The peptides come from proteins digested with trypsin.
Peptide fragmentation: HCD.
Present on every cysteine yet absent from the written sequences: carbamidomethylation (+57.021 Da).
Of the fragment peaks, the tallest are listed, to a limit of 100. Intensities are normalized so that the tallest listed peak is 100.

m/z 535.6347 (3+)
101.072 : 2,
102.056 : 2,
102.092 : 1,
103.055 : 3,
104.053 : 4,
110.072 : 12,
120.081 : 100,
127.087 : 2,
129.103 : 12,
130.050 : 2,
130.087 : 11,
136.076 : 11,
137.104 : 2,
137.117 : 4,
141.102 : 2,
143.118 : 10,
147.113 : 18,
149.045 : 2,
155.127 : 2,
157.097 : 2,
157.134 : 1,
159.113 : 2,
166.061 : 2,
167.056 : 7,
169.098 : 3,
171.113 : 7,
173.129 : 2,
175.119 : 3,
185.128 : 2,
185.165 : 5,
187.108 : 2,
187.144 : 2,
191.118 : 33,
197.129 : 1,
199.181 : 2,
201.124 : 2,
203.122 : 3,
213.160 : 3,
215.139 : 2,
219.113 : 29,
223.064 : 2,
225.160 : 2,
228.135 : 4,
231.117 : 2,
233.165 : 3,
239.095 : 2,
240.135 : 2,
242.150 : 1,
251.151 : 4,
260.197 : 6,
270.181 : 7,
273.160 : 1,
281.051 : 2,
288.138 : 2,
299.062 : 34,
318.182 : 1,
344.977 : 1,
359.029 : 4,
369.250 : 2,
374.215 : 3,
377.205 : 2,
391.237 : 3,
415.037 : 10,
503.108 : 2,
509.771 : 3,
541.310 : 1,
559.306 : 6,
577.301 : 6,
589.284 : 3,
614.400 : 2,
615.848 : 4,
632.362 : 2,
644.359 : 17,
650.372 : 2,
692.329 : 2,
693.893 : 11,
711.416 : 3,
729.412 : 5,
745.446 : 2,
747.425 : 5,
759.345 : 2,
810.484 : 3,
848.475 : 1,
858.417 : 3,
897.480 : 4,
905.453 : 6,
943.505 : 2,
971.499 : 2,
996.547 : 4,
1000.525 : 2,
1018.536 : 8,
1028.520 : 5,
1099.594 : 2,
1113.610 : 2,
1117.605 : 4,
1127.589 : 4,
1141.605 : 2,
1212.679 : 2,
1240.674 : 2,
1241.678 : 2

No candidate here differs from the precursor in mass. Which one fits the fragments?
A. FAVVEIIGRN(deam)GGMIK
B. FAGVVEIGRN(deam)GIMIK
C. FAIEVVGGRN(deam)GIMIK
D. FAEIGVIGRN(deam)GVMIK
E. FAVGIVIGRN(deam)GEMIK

E - FAVGIVIGRN(deam)GEMIK. The b and y ion matches total 8 for A, 7 for B, 6 for C, 6 for D and 16 for E.

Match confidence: very strong
Marked peaks:
- 147.113: y1
- 260.197: y2
- 391.237: y3
- 577.301: y5
- 692.329: y6
- 905.453: y8
- 1018.536: y9
- 509.771: y9(2+)
- 1117.605: y10
- 559.306: y10(2+)
- 615.848: y11(2+)
- 644.359: y12(2+)
- 693.893: y13(2+)
- 729.412: y14(2+)
- 219.113: b2
- 318.182: b3
- 129.103: y1-H2O
- 130.087: y1-NH3
- 374.215: y3-NH3
- 1000.525: y9-H2O
- 1099.594: y10-H2O
- 1212.679: y11-H2O
- 191.118: a2
- 143.118: int AV-CO
- 157.097: int VG
- 171.113: int AV
- 185.165: int IV-CO
- 213.160: int IV
- 228.135: int AVG
- 270.181: int VGI
- 369.250: int VGIV
- 102.056: imm E
- 104.053: imm M
- 120.081: imm F